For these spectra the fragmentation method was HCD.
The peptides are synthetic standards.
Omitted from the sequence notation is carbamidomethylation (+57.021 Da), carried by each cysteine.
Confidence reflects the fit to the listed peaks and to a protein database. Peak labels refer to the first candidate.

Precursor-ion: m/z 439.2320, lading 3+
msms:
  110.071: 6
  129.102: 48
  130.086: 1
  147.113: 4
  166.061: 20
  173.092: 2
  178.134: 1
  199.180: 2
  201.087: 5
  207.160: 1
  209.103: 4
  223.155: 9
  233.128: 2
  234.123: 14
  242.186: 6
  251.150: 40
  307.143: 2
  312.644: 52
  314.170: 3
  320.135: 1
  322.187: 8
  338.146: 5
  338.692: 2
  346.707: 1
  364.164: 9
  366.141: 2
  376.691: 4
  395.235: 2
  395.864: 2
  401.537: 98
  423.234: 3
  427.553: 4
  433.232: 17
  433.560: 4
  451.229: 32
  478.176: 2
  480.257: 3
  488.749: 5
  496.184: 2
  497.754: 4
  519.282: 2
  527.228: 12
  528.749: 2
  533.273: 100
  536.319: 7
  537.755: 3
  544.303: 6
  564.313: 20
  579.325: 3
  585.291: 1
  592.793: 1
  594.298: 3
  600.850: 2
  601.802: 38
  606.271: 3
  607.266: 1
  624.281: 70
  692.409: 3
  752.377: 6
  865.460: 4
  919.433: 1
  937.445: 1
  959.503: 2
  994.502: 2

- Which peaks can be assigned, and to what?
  {"110.07": "H immonium", "129.10": "y1-H2O", "130.09": "y1-NH3", "147.11": "y1", "173.09": "internal AE-CO", "201.09": "internal AE", "209.10": "internal HA", "223.16": "a2", "242.19": "internal IK", "251.15": "b2", "307.14": "y2", "312.64": "y5^2+", "314.17": "internal AEI", "320.14": "internal HAE-H2O", "322.19": "b3", "338.15": "internal HAE", "346.71": "b6^2+", "364.16": "y3", "376.69": "y6^2+", "395.24": "b7^2+", "401.54": "y10^3+", "423.23": "a4", "433.23": "y7^2+", "433.56": "precursor-NH3^3+", "451.23": "b4", "478.18": "internal PYGC", "488.75": "y8-H2O^2+", "497.75": "y8^2+", "527.23": "y4", "533.27": "y9^2+", "536.32": "a5", "564.31": "b5", "585.29": "b10^2+", "592.79": "y10-H2O^2+", "601.80": "y10^2+", "624.28": "y5", "692.41": "b6", "752.38": "y6", "865.46": "y7", "994.50": "y8"}

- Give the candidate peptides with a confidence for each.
  IHAEIKPYGCK, confident